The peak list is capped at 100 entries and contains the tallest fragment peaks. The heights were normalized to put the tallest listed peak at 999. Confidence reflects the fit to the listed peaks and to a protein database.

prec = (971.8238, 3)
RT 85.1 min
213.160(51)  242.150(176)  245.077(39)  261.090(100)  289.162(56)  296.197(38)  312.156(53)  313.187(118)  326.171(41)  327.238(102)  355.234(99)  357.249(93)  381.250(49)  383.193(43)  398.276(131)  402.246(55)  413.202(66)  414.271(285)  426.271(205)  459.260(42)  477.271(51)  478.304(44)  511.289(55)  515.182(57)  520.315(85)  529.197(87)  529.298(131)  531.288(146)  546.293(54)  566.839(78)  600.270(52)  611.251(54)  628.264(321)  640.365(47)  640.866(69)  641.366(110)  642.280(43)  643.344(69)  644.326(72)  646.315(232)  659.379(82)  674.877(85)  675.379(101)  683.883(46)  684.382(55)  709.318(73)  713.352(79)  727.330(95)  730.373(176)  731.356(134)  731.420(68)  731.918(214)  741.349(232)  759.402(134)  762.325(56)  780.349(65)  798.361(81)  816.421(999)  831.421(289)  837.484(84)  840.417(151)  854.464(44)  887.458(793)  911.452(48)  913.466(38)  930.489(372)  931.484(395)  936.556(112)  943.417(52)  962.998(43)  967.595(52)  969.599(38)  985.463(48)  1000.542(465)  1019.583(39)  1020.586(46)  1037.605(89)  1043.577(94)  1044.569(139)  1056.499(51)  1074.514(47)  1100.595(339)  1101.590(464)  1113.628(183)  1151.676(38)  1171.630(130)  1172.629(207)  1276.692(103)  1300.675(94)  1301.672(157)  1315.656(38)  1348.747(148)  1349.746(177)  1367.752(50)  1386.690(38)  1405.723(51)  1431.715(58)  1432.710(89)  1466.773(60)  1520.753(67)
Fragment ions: 816.421 is y7, 887.458 is y8, 1000.542 is y9, 628.264 is b5, 646.315 is y5, 741.349 is b6, 1113.628 is y10, 242.150 is int(IAG), 840.417 is b7, 531.288 is y4, 759.402 is y6, 731.356 is int(PLDEYL), 1276.692 is y11, 355.234 is int(LIAG), 529.197 is int(TYC[+47.9847]L), 713.352 is a6, 1520.753 is y13, 515.182 is int(VTYC[+47.9847]), 289.162 is y2, 402.246 is y3, 600.270 is a5, 477.271 is b4, 213.160 is b2, 1405.723 is y12, 911.452 is b8, 383.193 is int(GPLD), 459.260 is b4-H2O, 326.171 is int(PLD), 296.197 is b3-H2O
Peptide call: IVTYC[+47.9847]LVAGGTGPLDEYLIAGIDEINR (strong)
Monoisotopic mass: 2912.4477 Da | Share of listed intensity explained: 40% | Order not shown by the fragments: I1-V2, T3-Y4, G9-L14, N26-R27

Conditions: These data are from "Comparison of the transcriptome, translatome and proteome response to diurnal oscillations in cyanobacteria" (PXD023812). Organism(s): Synechocystis sp. PCC 6803 substr. GT-I. The sample: strain: PCC 6803 substrain GT-I; material: cells; medium: BG-11; setting: turbidostat photobioreactor, artificial day-night light regime, 7% CO2. Peptides were generated by digestion with trypsin. Precursors were fragmented using HCD; instrument: Q Exactive HF.